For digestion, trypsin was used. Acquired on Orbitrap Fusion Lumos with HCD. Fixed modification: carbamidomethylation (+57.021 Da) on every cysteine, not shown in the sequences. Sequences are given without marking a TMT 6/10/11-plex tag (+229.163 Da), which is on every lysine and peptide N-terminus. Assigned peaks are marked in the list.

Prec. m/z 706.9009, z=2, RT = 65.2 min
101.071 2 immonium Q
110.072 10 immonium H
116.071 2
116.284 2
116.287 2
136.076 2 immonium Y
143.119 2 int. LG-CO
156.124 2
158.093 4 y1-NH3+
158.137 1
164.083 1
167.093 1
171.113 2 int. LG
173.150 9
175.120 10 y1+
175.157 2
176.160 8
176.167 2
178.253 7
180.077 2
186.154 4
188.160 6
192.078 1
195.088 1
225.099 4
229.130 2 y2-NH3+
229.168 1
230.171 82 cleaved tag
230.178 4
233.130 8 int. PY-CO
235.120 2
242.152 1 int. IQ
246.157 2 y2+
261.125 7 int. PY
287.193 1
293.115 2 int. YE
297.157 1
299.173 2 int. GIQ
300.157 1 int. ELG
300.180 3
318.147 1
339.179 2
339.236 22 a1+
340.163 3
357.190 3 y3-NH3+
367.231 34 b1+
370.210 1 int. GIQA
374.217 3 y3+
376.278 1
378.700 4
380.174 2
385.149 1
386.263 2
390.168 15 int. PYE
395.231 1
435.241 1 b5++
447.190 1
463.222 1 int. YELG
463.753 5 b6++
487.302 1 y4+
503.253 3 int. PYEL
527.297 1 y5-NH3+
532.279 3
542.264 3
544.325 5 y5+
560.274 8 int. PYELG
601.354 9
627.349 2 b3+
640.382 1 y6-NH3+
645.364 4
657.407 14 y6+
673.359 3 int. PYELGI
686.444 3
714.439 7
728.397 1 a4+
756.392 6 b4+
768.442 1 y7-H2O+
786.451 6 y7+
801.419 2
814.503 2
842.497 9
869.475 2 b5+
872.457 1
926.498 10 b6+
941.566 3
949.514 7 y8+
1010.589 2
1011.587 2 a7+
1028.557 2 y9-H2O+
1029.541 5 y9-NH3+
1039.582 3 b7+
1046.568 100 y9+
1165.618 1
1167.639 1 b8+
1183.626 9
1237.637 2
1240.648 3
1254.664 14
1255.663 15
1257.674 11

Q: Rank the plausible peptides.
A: HPYELGIQAR
ID confidence: very strong, 99%